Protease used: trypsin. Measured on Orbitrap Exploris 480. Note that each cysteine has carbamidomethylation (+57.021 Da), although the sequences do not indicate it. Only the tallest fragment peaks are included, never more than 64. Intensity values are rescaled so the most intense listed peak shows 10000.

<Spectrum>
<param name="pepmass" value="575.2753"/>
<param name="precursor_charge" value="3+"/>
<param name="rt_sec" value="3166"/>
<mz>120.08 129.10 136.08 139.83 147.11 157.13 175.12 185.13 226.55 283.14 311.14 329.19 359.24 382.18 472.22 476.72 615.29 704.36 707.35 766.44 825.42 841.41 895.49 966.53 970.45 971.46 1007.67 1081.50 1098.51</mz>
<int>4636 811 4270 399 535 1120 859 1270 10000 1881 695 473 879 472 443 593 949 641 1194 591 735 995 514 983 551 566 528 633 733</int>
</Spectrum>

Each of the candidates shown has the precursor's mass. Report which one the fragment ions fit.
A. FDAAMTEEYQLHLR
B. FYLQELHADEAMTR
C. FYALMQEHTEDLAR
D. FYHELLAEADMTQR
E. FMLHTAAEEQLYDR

Candidate C, FYALMQEHTEDLAR. Matched ions (b and y): 1 for A, 3 for B, 10 for C, 3 for D and 2 for E.

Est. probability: 99%
What each peak is:
120.08 → imm(F)
136.08 → imm(Y)
157.13 → AL-28 internal
175.12 → y1
185.13 → AL internal
283.14 → a2
311.14 → b2
359.24 → y3
382.18 → b3
476.72 → y8-18^2+
615.29 → y10^2+
704.36 → y6
707.35 → y12^2+
841.41 → y7
970.45 → y8
971.46 → y8 iso1
1081.50 → y9-17
1098.51 → y9